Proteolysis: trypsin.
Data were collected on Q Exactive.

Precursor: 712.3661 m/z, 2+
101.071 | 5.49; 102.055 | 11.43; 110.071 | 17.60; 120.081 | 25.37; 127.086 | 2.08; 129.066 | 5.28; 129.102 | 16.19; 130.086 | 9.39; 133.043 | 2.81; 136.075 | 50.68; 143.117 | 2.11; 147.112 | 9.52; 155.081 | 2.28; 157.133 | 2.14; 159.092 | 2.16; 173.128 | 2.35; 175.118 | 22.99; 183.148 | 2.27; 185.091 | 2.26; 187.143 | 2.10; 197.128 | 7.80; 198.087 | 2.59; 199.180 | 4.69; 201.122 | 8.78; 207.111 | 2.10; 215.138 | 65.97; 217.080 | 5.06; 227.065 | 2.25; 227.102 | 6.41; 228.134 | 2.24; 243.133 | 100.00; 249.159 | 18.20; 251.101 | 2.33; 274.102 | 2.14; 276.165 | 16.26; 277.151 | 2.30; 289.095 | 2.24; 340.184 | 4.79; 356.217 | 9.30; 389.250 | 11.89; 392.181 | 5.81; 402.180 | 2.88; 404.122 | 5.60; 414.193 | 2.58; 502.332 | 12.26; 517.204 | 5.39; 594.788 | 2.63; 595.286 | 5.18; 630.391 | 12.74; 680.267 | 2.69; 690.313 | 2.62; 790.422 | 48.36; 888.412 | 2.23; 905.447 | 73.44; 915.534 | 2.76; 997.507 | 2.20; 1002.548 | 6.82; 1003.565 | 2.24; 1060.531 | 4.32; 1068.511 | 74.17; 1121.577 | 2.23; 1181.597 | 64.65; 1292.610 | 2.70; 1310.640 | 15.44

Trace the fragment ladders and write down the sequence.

The neutral mass calculated from the precursor m/z 712.3661 and charge 2+ is 1422.718 Da.

Start at 19.018 (water plus a proton) and follow the y series from the C-terminus:
y1 175.118: +156.100 = R
y2 276.165: +101.047 = T
y3 389.250: +113.085 = L/I
y4 502.332: +113.082 = L/I
y5 630.391: +128.059 = Q
y6 790.422: +160.031 = C(+57.02)
y7 905.447: +115.025 = D
y8 1068.511: +163.064 = Y
y9 1181.597: +113.086 = L/I
y10 1310.640: +129.043 = E
Intact peptide (MH+) less the final y ion: 113.08 = L/I

b ions, from the N-terminus, starting at a proton (1.007):
b2 243.133: +242.126 = a gap, perhaps E + L/I, or K + N
b3 356.217: +113.084 = L/I

It matches IELYDC[Carbamidomethyl]QLITR, which is 1422.718 Da by calculation. The ladders do not distinguish L from I.

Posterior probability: 0.99
Peaks accounted for: 243.133 b2, 1068.511 y8, 905.447 y7, 215.138 a2, 1181.597 y9, 136.075 imm Y, 790.422 y6, 175.118 y1, 276.165 y2, 1310.640 y10, 630.391 y5, 502.332 y4, 389.250 y3, 102.055 imm E, 356.217 b3, 392.181 internal LYD, 404.122 internal DC[Carbamidomethyl]Q, 101.071 imm Q, 517.204 internal DC[Carbamidomethyl]QL, 402.180 internal C[Carbamidomethyl]QL, 133.043 imm C(cam), 289.095 internal C[Carbamidomethyl]Q